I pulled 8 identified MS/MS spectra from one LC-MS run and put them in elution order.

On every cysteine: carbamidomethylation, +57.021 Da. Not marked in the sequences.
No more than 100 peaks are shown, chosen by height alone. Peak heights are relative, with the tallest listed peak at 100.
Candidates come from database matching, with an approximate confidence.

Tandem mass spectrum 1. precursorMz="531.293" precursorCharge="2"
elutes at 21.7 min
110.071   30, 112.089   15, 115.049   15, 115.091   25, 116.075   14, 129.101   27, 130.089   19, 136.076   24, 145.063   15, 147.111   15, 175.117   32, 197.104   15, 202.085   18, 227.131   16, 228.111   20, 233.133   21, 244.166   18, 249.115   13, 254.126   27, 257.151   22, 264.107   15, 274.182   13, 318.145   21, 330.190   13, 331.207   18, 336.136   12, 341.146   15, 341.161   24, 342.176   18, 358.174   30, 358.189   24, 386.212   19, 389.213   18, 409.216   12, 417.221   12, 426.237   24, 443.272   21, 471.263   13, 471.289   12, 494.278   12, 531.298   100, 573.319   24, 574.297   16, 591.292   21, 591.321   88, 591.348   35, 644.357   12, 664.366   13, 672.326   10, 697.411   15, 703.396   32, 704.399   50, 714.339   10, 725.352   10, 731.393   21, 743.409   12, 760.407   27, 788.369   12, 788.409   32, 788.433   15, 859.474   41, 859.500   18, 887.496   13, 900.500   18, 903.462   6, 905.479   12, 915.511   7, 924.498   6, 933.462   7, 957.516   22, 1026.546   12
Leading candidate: SGGRLPYGVR [0.99]
Marked peaks:
- y1, 175.117
- y3, 331.207
- y4, 494.278
- y5, 591.321
- y6, 704.399
- b2, 145.063
- b3, 202.085
- b4, 358.189
- b5, 471.263
- b7, 731.393
- b8, 788.409
- b9, 887.496
- y5-NH3, 574.297
- y8-NH3, 900.500
- y9-NH3, 957.516
- b4-NH3, 341.161
- b5-H2O²⁺, 227.131
- a4, 330.190
- a5, 443.272
- a7, 703.396
- prec²⁺, 531.298
- int PYG, 318.145
- immonium R-NH3, 112.089
- immonium Y, 136.076

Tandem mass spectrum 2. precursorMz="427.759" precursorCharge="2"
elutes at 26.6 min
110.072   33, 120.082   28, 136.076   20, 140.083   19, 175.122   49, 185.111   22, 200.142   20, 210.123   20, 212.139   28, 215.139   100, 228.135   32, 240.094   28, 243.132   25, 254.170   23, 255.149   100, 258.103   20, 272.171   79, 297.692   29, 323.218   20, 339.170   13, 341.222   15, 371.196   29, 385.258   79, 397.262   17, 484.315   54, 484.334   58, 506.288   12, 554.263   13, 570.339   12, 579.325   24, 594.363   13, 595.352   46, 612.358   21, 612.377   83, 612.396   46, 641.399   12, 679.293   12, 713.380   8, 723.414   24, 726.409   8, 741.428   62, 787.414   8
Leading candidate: LEQVLPR [0.99]
Marked peaks:
- y1, 175.122
- y2, 272.171
- y3, 385.258
- y4, 484.334
- y5, 612.377
- y6, 741.428
- b2, 243.132
- b3, 371.196
- y2-NH3, 255.149
- y5-NH3, 595.352
- y6-H2O, 723.414
- a2, 215.139
- int QV-CO, 200.142
- int QV, 228.135
- int QVL, 341.222

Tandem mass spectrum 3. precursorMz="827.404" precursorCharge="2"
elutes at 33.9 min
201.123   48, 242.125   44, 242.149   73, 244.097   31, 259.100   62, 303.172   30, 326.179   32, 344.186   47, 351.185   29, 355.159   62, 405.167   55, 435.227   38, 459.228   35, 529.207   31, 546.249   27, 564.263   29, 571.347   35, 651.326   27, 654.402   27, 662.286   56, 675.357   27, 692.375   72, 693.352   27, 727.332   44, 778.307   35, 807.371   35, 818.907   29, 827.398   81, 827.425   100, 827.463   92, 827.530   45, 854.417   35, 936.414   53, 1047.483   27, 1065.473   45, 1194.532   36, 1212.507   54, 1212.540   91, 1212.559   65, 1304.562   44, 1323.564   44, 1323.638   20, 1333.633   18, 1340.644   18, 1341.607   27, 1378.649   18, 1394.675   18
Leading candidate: LSLQFEEDKENSSK [0.99]
Marked peaks:
- y4, 435.227
- y5, 564.263
- y7, 807.371
- y8, 936.414
- y9, 1065.473
- y10, 1212.540
- y12²⁺, 727.332
- b2, 201.123
- b11, 1333.633
- y3-H2O, 303.172
- y5-H2O, 546.249
- y10-H2O, 1194.532
- y11-NH3, 1323.564
- y11-NH3²⁺, 662.286
- prec²⁺, 827.398

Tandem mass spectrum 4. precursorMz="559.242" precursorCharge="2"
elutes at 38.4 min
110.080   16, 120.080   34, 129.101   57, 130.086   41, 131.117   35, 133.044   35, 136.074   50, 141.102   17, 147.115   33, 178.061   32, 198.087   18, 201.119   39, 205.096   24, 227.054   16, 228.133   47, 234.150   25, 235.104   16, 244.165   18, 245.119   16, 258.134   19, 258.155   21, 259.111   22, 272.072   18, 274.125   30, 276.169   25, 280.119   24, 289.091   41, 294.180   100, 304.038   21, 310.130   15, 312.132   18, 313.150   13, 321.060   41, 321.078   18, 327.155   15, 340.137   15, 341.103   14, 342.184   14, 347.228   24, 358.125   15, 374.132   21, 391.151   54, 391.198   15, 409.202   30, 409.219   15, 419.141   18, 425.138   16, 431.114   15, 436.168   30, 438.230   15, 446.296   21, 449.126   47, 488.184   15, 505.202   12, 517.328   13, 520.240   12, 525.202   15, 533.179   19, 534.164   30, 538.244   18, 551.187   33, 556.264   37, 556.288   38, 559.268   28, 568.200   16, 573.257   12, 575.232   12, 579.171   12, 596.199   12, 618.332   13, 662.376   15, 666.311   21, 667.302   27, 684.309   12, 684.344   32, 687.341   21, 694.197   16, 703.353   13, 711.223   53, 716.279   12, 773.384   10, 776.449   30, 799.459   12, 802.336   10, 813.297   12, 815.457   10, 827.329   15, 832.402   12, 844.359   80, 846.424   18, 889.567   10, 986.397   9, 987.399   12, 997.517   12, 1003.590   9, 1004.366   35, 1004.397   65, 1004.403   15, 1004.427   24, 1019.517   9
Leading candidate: ICCQFDFK [0.99]
Marked peaks:
- y1, 147.115
- y2, 294.180
- y3, 409.202
- y5, 684.344
- y6, 844.359
- y7, 1004.397
- b2, 274.125
- y1-H2O, 129.101
- y1-NH3, 130.086
- y2-H2O, 276.169
- y3-H2O, 391.198
- y5-NH3, 667.302
- y6-NH3, 827.329
- y7-H2O, 986.397
- int CQF, 436.168
- int CCQ, 449.126
- int CCQF, 596.199
- immonium F, 120.080
- immonium C(cam), 133.044

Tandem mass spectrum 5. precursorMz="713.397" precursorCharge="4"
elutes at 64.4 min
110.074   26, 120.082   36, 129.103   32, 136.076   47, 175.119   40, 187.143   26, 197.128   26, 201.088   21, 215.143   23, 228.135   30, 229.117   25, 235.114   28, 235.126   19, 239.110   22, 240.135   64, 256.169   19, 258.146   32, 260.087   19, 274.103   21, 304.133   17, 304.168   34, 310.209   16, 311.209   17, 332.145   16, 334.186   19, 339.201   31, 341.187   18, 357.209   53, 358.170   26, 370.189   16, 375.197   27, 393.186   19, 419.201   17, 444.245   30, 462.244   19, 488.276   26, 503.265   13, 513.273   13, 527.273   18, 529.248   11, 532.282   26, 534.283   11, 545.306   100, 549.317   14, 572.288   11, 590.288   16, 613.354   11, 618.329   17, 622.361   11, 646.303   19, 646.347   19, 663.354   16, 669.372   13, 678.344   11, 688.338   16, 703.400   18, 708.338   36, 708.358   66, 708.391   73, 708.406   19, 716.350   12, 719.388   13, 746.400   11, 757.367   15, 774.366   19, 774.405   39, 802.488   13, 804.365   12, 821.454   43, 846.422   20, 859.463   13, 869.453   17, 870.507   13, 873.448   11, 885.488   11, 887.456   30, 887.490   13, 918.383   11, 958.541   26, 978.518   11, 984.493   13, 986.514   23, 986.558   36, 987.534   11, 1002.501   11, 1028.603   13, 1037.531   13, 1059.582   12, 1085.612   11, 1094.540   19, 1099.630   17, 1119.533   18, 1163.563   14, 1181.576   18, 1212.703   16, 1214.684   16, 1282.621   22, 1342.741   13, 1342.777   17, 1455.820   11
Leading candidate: EKVPSPHLNQLVILTSGDTLYGLAER [0.99]
Marked peaks:
- y1, 175.119
- y2, 304.168
- y3, 375.197
- y4, 488.276
- y5, 545.306
- y6, 708.358
- y7, 821.454
- y9, 1037.531
- y10, 1094.540
- y11, 1181.576
- y12, 1282.621
- b2, 258.146
- b3, 357.209
- b12, 1342.741
- b13, 1455.820
- y3-NH3, 358.170
- y11-H2O, 1163.563
- y14-NH3²⁺, 746.400
- b2-H2O, 240.135
- b3-H2O, 339.201
- b12-NH3²⁺, 663.354
- int SGD, 260.087
- int GDT, 274.103
- int PSPH, 419.201
- int PHLN, 462.244
- int PSPHL, 532.282
- immonium H, 110.074
- immonium Y, 136.076

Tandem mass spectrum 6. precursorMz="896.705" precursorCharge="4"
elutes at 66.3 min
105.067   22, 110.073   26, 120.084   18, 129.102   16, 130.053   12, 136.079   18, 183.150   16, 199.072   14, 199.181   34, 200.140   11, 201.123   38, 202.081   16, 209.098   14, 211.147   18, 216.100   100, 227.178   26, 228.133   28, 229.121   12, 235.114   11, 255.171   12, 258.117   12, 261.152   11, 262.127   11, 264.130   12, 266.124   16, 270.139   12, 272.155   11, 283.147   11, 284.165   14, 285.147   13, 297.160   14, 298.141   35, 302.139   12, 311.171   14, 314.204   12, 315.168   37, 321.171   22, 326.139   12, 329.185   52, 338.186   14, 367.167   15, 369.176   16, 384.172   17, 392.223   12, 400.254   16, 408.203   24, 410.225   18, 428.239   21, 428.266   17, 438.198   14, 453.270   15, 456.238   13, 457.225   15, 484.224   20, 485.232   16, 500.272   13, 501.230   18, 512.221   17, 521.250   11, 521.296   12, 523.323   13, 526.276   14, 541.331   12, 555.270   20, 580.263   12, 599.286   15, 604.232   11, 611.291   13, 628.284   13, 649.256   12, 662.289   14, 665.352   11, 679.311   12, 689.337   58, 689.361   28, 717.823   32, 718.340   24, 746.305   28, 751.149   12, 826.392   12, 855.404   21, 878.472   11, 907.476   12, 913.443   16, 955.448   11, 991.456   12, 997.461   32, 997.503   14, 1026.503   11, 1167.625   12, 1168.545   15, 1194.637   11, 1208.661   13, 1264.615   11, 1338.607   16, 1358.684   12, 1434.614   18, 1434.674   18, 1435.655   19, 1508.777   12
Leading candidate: SQILSNILIAAHQFIKEENPPNEGNHPAEASSK [0.90]
Marked peaks:
- y3, 321.171
- y5, 521.250
- y7, 689.337
- y8, 826.392
- y10, 997.461
- y14, 1434.674
- y14²⁺, 717.823
- b2, 216.100
- b3, 329.185
- y1-H2O, 129.102
- b2-NH3, 199.072
- b3-H2O, 311.171
- int ILS, 314.204
- int AHQF, 484.224
- immonium H, 110.073

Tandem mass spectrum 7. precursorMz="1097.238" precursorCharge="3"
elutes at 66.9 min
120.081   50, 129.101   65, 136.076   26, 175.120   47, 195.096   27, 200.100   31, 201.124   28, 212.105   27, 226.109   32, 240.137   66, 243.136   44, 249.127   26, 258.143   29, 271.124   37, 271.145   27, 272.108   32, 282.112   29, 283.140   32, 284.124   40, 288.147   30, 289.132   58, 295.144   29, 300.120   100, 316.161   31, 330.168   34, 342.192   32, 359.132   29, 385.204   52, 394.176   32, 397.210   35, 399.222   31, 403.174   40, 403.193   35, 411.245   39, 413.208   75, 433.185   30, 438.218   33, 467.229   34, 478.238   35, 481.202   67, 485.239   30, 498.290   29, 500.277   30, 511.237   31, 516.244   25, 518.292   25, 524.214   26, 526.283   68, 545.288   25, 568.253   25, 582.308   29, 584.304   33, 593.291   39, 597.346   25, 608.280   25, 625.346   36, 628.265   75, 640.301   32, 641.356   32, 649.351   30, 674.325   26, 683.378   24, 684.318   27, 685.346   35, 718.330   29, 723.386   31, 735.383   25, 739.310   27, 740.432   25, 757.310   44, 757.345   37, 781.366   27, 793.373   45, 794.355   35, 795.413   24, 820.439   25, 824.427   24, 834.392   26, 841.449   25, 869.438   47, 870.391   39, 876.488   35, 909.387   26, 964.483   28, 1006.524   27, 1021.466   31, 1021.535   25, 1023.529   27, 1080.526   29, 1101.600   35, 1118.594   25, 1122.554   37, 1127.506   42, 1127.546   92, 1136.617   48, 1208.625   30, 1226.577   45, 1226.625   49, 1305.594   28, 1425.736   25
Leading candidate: CKNPGELVNGKVEIPSDLLVGSIIEFSCSK [0.90]
Marked peaks:
- y3, 394.176
- y4, 481.202
- y5, 628.265
- y6, 757.310
- y7, 870.391
- y10, 1127.546
- y11, 1226.625
- b2, 289.132
- b3, 403.174
- b13, 1425.736
- y1-H2O, 129.101
- y6-H2O, 739.310
- b2-H2O, 271.124
- b2-NH3, 272.108
- b7-H2O, 781.366
- b19-H2O²⁺, 1023.529
- b21-H2O²⁺, 1101.600
- int GSI, 258.143
- int PGE, 284.124
- int PSD, 300.120
- int PGEL, 397.210
- int GELV, 399.222
- int PSDLL, 526.283
- immonium F, 120.081

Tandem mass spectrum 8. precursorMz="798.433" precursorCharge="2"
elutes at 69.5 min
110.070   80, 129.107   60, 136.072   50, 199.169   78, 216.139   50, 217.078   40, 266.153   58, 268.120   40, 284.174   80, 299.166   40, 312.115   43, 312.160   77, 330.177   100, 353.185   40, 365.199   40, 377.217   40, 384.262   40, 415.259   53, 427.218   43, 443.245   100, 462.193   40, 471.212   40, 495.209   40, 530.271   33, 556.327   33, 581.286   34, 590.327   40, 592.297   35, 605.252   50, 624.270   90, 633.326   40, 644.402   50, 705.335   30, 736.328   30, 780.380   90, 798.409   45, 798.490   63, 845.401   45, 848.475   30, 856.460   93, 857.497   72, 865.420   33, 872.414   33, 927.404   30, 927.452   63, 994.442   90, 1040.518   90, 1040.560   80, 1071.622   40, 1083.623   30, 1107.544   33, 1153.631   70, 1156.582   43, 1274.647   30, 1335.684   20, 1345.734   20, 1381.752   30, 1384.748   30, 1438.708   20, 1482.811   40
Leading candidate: ITDIIIFFQAVCR [0.99]
Marked peaks:
- y5, 633.326
- y6, 780.380
- y7, 927.452
- y8, 1040.518
- y9, 1153.631
- y11, 1381.752
- b4, 443.245
- b5, 556.327
- b3-H2O, 312.160

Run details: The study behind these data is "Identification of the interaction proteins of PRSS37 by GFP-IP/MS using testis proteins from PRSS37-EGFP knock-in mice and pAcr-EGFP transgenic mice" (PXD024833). Sample from Mus musculus. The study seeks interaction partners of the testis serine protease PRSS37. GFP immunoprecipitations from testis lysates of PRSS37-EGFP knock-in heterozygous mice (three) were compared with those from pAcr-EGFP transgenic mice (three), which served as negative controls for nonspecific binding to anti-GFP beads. Conditions of this sample: material: testis; genotype: pAcr-EGFP transgenic; extract: anti-GFP immunoprecipitation. Peptides were generated by digestion with trypsin. Instrument = TripleTOF 5600.